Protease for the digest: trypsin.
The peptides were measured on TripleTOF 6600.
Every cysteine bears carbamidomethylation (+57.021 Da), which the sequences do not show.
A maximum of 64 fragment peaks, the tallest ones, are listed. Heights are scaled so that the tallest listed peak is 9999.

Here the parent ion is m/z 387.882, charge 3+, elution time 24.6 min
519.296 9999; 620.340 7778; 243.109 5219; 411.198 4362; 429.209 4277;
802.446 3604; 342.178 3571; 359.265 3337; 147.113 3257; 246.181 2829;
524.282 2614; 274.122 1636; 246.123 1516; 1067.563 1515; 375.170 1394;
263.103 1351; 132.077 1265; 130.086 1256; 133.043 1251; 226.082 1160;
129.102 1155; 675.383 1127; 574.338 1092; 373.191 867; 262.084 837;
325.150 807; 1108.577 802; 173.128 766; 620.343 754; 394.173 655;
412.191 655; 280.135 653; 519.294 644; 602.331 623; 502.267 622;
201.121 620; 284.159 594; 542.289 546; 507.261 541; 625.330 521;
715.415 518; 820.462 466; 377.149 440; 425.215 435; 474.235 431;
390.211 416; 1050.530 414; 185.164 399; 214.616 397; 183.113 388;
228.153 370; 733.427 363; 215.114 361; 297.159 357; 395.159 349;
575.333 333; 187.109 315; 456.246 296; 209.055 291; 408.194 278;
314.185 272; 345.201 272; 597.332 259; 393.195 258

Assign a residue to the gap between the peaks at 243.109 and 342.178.
A residue mass of 99.068, that of valine (V), matches the observed gap of 99.069.

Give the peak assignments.
147.113 y1 +K; 246.181 y2 +V; 359.265 y3 +L; 519.296 y4 +C; 620.343 y5 +T; 733.427 y6 +L; 820.462 y7 +S; 243.109 b2 +NQ; 342.178 b3 +V; 429.209 b4 +S; 542.289 b5 +L; 129.102 y1-18; 130.086 y1-17; 502.267 y4-17; 602.331 y5-18; 715.415 y6-18; 802.446 y7-18; 226.082 b2-17; 325.150 b3-17; 411.198 b4-18; 524.282 b5-18; 625.330 b6-18; 215.114 a2; 314.185 a3; 173.128 internal-SL-28; 183.113 internal-SL-18; 187.109 internal-VS; 201.121 internal-SL; 262.084 internal-TC; 274.122 internal-CL; 373.191 internal-CLV; 375.170 internal-LTC; 474.235 internal-TCLV; 133.043 immonium C(cam)

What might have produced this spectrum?
NQVSLTCLVK (prob. 99%)

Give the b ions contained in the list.
b2, b3, b4 and b5.

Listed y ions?
y1, y2, y3, y4, y5, y6 and y7.